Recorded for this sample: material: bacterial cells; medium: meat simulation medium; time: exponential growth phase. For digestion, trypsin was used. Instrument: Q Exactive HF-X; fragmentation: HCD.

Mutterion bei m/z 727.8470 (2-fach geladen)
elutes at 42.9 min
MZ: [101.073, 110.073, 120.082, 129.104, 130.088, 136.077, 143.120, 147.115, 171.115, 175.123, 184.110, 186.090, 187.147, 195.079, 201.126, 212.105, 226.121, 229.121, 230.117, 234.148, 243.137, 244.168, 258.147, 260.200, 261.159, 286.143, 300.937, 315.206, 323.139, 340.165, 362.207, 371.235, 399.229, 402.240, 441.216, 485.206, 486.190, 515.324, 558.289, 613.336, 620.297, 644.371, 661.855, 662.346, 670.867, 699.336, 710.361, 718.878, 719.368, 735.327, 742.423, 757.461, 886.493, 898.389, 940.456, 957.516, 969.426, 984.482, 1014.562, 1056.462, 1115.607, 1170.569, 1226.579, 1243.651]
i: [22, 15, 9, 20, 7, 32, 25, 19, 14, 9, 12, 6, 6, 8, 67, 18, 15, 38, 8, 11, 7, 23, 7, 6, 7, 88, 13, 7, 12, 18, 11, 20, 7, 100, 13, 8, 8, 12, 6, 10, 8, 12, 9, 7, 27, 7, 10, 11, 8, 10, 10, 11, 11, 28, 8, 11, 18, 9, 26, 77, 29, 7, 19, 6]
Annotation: 147.12: y1, 261.16: y2, 362.21: y3, 620.30: y5, 735.33: y6, 898.39: y7, 969.43: y8, 1056.46: y9, 1226.58: y11, 229.12: b2, 286.14: b3, 399.23: b4, 129.10: y1-H2O, 130.09: y1-NH3, 201.13: a2, 258.15: a3, 371.24: a4, 136.08: imm(Y)
Possible identities:
1. DLGISAYDEETNK 99%
PTMs: none
Theoretical neutral mass: 1453.6573 Da
Mass error: +15.2 ppm
Share of listed intensity explained: 43%
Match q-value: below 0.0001